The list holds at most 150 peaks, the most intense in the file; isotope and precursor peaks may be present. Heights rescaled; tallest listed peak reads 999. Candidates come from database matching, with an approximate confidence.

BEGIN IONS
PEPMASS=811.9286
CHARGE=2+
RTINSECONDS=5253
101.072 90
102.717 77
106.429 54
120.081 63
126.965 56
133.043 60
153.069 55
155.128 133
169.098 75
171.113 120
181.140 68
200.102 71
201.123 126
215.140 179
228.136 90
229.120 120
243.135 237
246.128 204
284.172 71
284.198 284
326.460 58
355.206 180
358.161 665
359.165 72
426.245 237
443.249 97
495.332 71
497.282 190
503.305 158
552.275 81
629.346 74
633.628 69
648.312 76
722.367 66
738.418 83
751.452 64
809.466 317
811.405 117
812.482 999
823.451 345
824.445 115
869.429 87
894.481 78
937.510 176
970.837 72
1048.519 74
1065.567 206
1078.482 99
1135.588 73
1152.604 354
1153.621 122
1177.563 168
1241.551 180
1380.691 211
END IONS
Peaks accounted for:
| m/z | ion |
|---|---|
| 155.128 | y1 |
| 284.172 | y2 |
| 355.206 | y3 |
| 426.245 | y4 |
| 497.282 | y5 |
| 738.418 | y7 |
| 809.466 | y8 |
| 937.510 | y9 |
| 1065.567 | y10 |
| 1152.604 | y11 |
| 243.135 | b2 |
| 358.161 | b3 |
| 1135.588 | y11-NH3 |
| 215.140 | a2 |
| 200.102 | internal-QA |
| 201.123 | internal-LS |
| 229.120 | internal-DL |
| 101.072 | imm. Q |
| 359.165 | b3 isotope |
Proposed sequence: IEDLSQQAQLAAAEK(+8)
Posterior probability: 99%
Mass error: +1.5 ppm
Share of listed intensity explained: 43%
Bonds covered: 12 of 14
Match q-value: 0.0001
Protein: Nascent polypeptide-associated complex subunit alpha (NACA, Q13765)
Species: Homo sapiens

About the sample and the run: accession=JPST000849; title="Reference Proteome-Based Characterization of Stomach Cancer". The sample analysed here came from Homo sapiens. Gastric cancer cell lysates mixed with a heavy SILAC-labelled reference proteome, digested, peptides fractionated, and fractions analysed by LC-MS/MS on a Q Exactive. Conditions of this sample: strain: MKN-74; material: cells; health: stomach cancer; fraction: fraction 7. The peptides result from digestion with trypsin. Spectra from Q Exactive, fragmentation method HCD.